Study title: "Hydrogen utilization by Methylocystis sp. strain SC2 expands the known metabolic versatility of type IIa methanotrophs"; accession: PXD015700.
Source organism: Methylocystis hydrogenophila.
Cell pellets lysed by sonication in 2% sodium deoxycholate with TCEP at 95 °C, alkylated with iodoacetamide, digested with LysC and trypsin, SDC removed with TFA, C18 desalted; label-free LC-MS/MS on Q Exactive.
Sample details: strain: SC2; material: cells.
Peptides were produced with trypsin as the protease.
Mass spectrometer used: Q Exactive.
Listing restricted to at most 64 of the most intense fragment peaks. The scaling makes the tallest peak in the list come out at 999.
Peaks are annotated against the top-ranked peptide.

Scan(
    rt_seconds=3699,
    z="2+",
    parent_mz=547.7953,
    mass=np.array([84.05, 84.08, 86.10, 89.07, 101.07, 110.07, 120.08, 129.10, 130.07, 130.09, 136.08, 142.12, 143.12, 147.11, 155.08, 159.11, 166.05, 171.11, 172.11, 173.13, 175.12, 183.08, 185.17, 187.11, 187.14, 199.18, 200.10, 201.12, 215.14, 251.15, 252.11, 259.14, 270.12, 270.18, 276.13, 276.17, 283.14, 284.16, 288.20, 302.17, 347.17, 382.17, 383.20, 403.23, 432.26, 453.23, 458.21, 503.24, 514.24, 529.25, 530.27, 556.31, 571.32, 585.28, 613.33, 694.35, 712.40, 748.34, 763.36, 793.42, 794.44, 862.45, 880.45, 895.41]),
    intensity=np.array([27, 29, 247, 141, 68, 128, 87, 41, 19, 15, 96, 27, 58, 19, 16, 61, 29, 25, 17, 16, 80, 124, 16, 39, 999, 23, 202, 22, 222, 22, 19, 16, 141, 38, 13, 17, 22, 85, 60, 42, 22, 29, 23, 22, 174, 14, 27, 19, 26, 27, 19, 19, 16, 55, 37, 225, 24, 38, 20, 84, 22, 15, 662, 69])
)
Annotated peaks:
175.12  y1
276.17  y2
432.26  y4
694.35  y6
793.42  y7
880.45  y8
215.14  b2
302.17  b3
259.14  y2-NH3
862.45  y8-H2O
284.16  b3-H2O
187.14  a2
159.11  int SV-CO
173.13  int IS-CO
187.11  int SV
201.12  int IS
86.10  immonium L/I
120.08  immonium F
Peptide candidates: {"TISVFDGVTR": 0.99}
Calculated monoisotopic mass: 1093.5768 Da; Matched intensity: 61%; Bonds covered: 6 of 9; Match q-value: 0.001; Neutral mass: 1093.576 Da; Stretches of unproven order: T1-I2, F5-D6, G7-V8